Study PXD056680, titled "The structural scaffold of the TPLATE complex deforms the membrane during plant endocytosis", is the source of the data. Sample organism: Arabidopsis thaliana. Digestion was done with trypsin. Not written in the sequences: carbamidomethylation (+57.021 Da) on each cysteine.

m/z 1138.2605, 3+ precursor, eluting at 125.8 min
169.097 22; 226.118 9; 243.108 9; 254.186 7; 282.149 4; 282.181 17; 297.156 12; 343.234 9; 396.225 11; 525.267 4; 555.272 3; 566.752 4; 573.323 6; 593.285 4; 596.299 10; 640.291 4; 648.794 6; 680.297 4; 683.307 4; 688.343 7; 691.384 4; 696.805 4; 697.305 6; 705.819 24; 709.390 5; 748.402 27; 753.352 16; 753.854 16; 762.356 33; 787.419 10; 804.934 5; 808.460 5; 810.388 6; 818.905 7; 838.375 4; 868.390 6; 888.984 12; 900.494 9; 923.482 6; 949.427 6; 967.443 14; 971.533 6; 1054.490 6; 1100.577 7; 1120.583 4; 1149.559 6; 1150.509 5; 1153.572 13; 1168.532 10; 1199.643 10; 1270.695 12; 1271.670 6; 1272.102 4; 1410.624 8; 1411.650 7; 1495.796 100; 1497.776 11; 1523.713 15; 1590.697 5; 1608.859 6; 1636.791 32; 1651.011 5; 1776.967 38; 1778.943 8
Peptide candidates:
1. ESSNVVHDVSNQNLLPAIPQAVEAIVDTEPVK | 99%
Modified residues: none
Explained intensity: 82%
Bond coverage: 20 of 31
Order taken from the database: E1-H7, P16-A17, P19-Q20, T28-E29, P30-K32
Fragment annotation: 169.10 -> int. PA | 226.12 -> int. PQ | 243.11 -> int. NQ | 282.18 -> int. LPA | 297.16 -> int. PQA | 343.23 -> y(3) | 396.23 -> int. PQAV | 525.27 -> int. PQAVE | 573.32 -> y(5) | 596.30 -> int. PQAVEA | 640.29 -> b(12)-NH3^2+ | 648.79 -> b(12)^2+ | 688.34 -> y(6) | 696.81 -> b(13)-H2O^2+ | 697.31 -> b(13)-NH3^2+ | 705.82 -> b(13)^2+ | 748.40 -> y(14)^2+ | 753.35 -> b(7) | 753.85 -> b(14)-NH3^2+ | 762.36 -> b(14)^2+ | 787.42 -> y(7) | 804.93 -> y(15)^2+ | 810.39 -> b(15)-NH3^2+ | 818.91 -> b(15)^2+ | 868.39 -> b(8) | 888.98 -> y(17)^2+ | 900.49 -> y(8) | 949.43 -> b(9)-H2O | 967.44 -> b(9) | 971.53 -> y(9) | 1054.49 -> b(10) | 1100.58 -> y(10) | 1150.51 -> b(11)-H2O | 1168.53 -> b(11) | 1199.64 -> y(11) | 1270.70 -> y(12) | 1410.62 -> b(13) | 1495.80 -> y(14) | 1523.71 -> b(14) | 1608.86 -> y(15) | 1636.79 -> b(15) | 1776.97 -> y(17)